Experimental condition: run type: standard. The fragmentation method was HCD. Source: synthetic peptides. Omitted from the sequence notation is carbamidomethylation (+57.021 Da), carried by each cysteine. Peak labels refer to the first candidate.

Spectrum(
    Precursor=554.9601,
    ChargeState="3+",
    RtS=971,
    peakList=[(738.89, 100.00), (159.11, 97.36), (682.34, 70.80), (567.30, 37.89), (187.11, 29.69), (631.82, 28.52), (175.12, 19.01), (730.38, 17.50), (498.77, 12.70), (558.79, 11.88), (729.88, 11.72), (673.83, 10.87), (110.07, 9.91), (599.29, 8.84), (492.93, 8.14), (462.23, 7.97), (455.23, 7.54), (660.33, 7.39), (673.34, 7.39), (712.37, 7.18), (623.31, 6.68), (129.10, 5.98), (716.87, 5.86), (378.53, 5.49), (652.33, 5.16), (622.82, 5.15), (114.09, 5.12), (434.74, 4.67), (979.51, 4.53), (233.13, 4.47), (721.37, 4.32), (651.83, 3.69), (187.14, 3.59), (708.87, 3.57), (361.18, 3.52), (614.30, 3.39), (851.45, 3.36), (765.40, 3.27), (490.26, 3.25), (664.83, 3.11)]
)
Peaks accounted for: 175.12 [y1 +R], 361.18 [y3 +GE], 462.23 [y4 +T], 599.29 [y5 +H], 712.37 [y6 +I], 434.74 [y7++ +R], 498.77 [y8++ +Q], 567.30 [y9++ +H], 631.82 [y10++ +E], 682.34 [y11++ +T], 455.23 [y11+++], 738.89 [y12++ +L], 492.93 [y12+++], 187.11 [b2 +SV], 851.45 [y7-NH3], 979.51 [y8-NH3], 490.26 [y8-NH3++], 558.79 [y9-NH3++], 622.82 [y10-H2O++], 673.34 [y11-H2O++], 673.83 [y11-NH3++], 729.88 [y12-H2O++], 730.38 [y12-NH3++], 159.11 [a2], 110.07 [immonium H], 623.31 [y10-H2O++ iso1]
Proposed sequence: SVLTEHQRIHTGER (confidence 99%)
Mods: none
Molecular formula: C69H115N25O23
Calculated monoisotopic mass: 1661.8598 Da
Intensity explained: 89%